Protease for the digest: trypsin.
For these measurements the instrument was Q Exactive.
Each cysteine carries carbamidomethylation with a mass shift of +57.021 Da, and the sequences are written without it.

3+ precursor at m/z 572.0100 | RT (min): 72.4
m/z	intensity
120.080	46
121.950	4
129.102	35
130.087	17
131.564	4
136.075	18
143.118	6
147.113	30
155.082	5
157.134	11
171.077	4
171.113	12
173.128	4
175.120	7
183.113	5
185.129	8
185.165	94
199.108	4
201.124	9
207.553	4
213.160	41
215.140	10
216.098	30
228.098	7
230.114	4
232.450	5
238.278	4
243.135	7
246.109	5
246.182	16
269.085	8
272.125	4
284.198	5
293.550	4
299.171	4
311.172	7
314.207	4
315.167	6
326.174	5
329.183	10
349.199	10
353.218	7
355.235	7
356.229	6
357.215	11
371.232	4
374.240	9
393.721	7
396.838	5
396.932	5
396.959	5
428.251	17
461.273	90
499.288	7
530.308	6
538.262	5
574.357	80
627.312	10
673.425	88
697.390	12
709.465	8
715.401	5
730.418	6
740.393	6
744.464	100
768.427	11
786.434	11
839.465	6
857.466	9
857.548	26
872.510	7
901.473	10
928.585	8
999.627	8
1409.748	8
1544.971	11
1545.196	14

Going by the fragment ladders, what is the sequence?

The 3+ precursor ion, m/z 572.0100, has neutral mass 1713.008 Da.

Starting from water plus a proton (19.018), the y series reads from the C-terminus:
y1 147.113: +128.095 = K
y2 246.182: +99.069 = V
y3 374.240: +128.058 = Q
y4 461.273: +87.033 = S
y5 574.357: +113.084 = L/I
y6 673.425: +99.068 = V
y7 744.464: +71.039 = A
y8 857.548: +113.084 = L/I
y9 928.585: +71.037 = A
y10 999.627: +71.042 = A
MH+ exceeds the last y ion by 714.39, corresponding to residues not identified by this step

Reading from the N-terminal end, the b series starts at a proton (1.007):
b2 213.160: +212.153 = possibly L/I + V
b3 314.207: +101.047 = T
b(n) 715.401: +401.194 = residues not identified by this step
b(n) 786.434: +71.033 = A

Together the steps give <212.153>T<401.194>AALAVLSQVK, with each open stretch written as its mass. L = Leu or Ile.

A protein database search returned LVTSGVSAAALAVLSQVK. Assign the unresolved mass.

212.153 = LV (calculated 212.152)
401.194 = SGVSA (calculated 401.191)
The peptide's calculated mass is 1713.004 Da.

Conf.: 99%
Peak labels: [(129.102, "y1-H2O"), (130.087, "y1-NH3"), (143.118, "int. AV-CO"), (147.113, "y1"), (157.134, "int. AL-CO"), (171.113, "int. AV"), (173.128, "int. VT-CO"), (183.113, "int. VT-H2O"), (185.129, "int. AL"), (185.165, "a2"), (201.124, "int. VT"), (213.160, "b2"), (216.098, "int. SQ"), (228.098, "int. TSG-H2O"), (230.114, "int. SAA"), (246.109, "int. TSG"), (246.182, "y2"), (284.198, "int. LAV"), (311.172, "int. LSQ-H2O"), (314.207, "b3"), (315.167, "int. SQV"), (329.183, "int. LSQ"), (355.235, "int. ALAV"), (356.229, "y3-H2O"), (357.215, "y3-NH3"), (371.232, "int. AVLS"), (374.240, "y3"), (428.251, "int. VLSQ"), (461.273, "y4"), (574.357, "y5"), (673.425, "y6"), (697.390, "b8-H2O"), (715.401, "b8"), (744.464, "y7"), (768.427, "b9-H2O"), (786.434, "b9"), (839.465, "b10-H2O"), (857.548, "y8"), (928.585, "y9"), (999.627, "y10")]